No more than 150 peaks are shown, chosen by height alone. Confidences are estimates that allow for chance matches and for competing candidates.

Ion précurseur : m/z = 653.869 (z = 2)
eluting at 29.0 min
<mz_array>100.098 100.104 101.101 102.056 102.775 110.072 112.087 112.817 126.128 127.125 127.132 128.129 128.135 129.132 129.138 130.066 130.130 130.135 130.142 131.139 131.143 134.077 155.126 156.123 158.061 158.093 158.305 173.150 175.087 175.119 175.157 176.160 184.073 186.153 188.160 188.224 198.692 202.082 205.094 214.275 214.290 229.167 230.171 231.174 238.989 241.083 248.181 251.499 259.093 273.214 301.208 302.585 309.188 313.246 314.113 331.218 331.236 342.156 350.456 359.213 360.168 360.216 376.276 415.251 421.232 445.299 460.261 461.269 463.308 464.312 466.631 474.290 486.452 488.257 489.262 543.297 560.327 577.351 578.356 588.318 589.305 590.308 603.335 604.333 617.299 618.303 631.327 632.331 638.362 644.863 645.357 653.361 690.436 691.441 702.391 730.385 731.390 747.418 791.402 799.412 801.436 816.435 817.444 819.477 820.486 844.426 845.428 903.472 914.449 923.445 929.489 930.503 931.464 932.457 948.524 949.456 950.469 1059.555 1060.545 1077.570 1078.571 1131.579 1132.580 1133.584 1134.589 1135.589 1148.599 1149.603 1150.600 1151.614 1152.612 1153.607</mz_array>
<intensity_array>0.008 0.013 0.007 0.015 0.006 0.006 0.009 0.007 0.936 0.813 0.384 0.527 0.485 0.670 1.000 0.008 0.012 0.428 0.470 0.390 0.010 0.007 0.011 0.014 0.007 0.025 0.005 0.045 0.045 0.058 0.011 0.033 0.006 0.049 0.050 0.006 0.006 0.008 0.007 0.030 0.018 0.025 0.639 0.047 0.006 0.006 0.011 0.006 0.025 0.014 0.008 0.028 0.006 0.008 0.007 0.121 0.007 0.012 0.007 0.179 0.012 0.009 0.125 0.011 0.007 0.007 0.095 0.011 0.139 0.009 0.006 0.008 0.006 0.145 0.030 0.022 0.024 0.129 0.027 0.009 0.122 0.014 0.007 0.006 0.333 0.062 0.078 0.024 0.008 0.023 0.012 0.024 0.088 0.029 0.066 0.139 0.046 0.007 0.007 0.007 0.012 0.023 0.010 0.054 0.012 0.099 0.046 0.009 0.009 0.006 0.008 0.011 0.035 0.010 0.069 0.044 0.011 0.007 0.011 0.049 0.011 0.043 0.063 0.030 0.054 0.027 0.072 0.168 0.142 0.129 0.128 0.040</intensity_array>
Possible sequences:
- [+229.1629]-Q[+0.9840]EELNSK[+229.1629] | 0.99
Modifications: a TMT 6/10/11-plex tag on the N-terminus, deamidation on Q1 and a TMT 6/10/11-plex tag on K7
Chemical formula: C50[13C]8H97N11[15N]2O20
Calculated monoisotopic mass: 1305.7182 Da
Share of listed intensity explained: 82%
Backbone bonds with an ion: 6 of 6
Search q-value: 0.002
Source protein: Myosin light chain 3 (Myl3, P09542)
Position in protein: 110-116
Species: Mus musculus
Peak annotations: y1 376.276; y2 463.308; y3 577.351; y4 690.436; y5 819.477; y6 948.524; b1 359.213; b2 488.257; b3 617.299; b4 730.385; b5 844.426; b6 931.464; y2-H2O 445.299; y3-NH3 560.327; y6-H2O 930.503; a1 331.218; a2 460.261; a3 589.305; a4 702.391; a5 816.435; prec-H2O²⁺ 644.863; internal NS-H2O 184.073; internal NS 202.082; internal EE-H2O 241.083; internal EE 259.093; Imm-E 102.056; tag ion 230.171; reporter 126.128; reporter 127.125; reporter 127.132; reporter 128.129; reporter 128.135; reporter 129.132; reporter 129.138; reporter 130.130; reporter 130.135; reporter 130.142; reporter 131.139; reporter 131.143; tag ion 13C 231.174; b1 13C 360.216; a2 13C 461.269; y2 13C 464.312; b2 13C 489.262; y3 13C 578.356; a3 13C 590.308; b3 13C 618.303; y4 13C 691.441; b4 13C 731.390; a5 13C 817.444; y5 13C 820.486; b5 13C 845.428

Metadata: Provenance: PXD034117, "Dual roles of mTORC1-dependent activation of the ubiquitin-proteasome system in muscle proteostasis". Biological source: Mus musculus. Experimental condition: material: skeletal muscle. Protein digestion was performed with trypsin. Mass spectrometer: Q Exactive HF.